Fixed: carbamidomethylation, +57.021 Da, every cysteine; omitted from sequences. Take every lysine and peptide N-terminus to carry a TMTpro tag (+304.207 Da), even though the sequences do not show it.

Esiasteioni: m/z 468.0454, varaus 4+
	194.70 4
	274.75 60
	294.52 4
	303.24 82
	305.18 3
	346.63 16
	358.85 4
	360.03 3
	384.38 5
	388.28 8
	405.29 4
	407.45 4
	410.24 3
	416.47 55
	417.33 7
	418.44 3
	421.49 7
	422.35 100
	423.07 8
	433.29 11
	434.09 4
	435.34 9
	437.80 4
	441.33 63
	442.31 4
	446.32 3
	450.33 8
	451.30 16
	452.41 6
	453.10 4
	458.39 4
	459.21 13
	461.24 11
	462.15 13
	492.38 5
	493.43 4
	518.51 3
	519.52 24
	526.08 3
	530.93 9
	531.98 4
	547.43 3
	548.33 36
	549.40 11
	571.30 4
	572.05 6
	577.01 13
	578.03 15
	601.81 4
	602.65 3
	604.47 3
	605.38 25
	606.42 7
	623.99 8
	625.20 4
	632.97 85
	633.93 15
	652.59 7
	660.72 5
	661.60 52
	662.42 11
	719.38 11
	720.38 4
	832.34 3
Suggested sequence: LEGDLKGPK
Estimated probability: 50%
Other candidates: IEGDLKGPK (prob. 50%)
The sequence fits with Ile and with Leu.
Marked peaks (first sequence): y2 2+ = 274.75 | y3 2+ = 303.24 | y4 3+ = 346.63 | b5 2+ = 416.47 | y1-H2O = 433.29 | y1-H2O iso1 = 434.09 | y1 = 451.30 | y1 iso1 = 452.41 | y4 2+ = 519.52 | b2 = 547.43 | y2 = 548.33 | y2 iso1 = 549.40 | b3 = 604.47 | y3 = 605.38 | y3 iso1 = 606.42 | b6 2+ = 632.97 | b7 2+ = 661.60 | b4 = 719.38 | b4 iso1 = 720.38 | b5 = 832.34

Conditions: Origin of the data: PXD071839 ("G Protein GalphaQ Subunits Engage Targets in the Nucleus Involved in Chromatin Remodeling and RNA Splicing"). This sample is of Homo sapiens origin. Experimental condition: strain: HEK293A; material: cells; extract: streptavidin pulldown of biotinylated proteins; multiplexed conditions: Galphaq(Q209L)-TurboID, Galphaq(wild type)-TurboID, TurboID-CaaX control. The protein sample was treated with trypsin for digestion. Fragment spectra were generated by CID and measured on Orbitrap Fusion. MS2 resolution: low (0.5 m/z tolerance).